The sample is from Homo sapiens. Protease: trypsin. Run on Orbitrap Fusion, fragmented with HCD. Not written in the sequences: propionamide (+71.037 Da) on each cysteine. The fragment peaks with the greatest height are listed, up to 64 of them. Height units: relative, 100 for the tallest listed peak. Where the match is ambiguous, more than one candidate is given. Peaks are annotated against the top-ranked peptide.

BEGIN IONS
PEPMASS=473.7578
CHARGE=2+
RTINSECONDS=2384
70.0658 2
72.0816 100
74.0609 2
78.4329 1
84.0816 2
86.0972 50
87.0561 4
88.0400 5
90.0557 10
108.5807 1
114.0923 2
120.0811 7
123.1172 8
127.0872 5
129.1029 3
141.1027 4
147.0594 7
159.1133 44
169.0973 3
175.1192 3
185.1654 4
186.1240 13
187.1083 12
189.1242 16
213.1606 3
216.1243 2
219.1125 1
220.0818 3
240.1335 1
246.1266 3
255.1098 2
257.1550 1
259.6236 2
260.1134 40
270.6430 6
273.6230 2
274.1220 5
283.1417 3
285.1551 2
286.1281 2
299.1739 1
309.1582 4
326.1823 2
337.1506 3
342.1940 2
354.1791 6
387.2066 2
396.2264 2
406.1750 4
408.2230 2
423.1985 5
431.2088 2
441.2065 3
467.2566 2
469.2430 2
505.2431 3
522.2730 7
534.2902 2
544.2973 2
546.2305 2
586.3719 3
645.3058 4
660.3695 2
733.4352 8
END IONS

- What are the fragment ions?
  72.0816 is V immonium | 86.0972 is L/I immonium | 159.1133 is a2 | 189.1242 is y2 | 187.1083 is b2 | 90.0557 is y1 | 354.1791 is b5-H2O | 274.1220 is CV internal | 645.3058 is b7 | 185.1654 is VL-CO internal | 169.0973 is b2-H2O | 213.1606 is VL internal | 246.1266 is CV-CO internal | 283.1417 is b4-H2O | 285.1551 is VGGA internal | 387.2066 is CVL internal

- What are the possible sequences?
  SVGGACVLVA (prob. 98%)

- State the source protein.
  Large ribosomal subunit protein uL15 (RPL27A, P46776), residues 139 to 148.